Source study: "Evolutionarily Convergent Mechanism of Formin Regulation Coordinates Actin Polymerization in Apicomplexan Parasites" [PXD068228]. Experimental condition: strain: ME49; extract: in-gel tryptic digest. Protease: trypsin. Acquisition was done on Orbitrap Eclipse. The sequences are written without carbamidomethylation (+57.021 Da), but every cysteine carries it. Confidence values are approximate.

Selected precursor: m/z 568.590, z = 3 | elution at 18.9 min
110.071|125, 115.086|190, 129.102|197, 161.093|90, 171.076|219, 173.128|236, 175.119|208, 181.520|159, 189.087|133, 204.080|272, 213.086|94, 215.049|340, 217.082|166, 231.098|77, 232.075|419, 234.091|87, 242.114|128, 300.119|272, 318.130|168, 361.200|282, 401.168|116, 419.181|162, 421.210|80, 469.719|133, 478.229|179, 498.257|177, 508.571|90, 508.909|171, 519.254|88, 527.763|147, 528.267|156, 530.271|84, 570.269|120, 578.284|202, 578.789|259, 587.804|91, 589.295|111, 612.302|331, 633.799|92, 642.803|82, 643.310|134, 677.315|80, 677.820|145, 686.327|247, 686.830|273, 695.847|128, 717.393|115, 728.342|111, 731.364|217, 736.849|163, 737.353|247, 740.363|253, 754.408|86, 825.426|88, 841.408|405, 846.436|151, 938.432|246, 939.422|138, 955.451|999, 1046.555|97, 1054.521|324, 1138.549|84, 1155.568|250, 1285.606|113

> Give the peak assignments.
imm(H) at 110.071; int. TS-CO at 161.093; int. TS-H2O at 171.076; y1 at 175.119; int. TS at 189.087; a2 at 204.080; int. ET-H2O at 213.086; int. SE at 217.082; int. ET at 231.098; b2 at 232.075; int. TSE-H2O at 300.119; int. TSE at 318.130; y2 at 361.200; int. TSET at 419.181; y6++ at 421.210; y7-NH3++ at 469.719; y7++ at 478.229; y3 at 498.257; y8-NH3++ at 519.254; y8++ at 527.763; y8++ 13C at 528.267; y9++ at 578.284; y9++ 13C at 578.789; y4 at 612.302; y10-H2O++ at 633.799; y10++ at 642.803; y11-H2O++ at 677.315; y11++ at 686.327; y11++ 13C at 686.830; y12-NH3++ at 728.342; y12++ at 736.849; y12++ 13C at 737.353; y5 at 740.363; y6 at 841.408; y7-NH3 at 938.432; y7 at 955.451; y8 at 1054.521; y9-NH3 at 1138.549; y9 at 1155.568

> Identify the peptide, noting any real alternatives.
1. ACTSETVNTQNHWR, 0.99

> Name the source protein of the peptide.
Micronemal protein 15 (MIC15, Q1PA41), residues 1637 to 1650.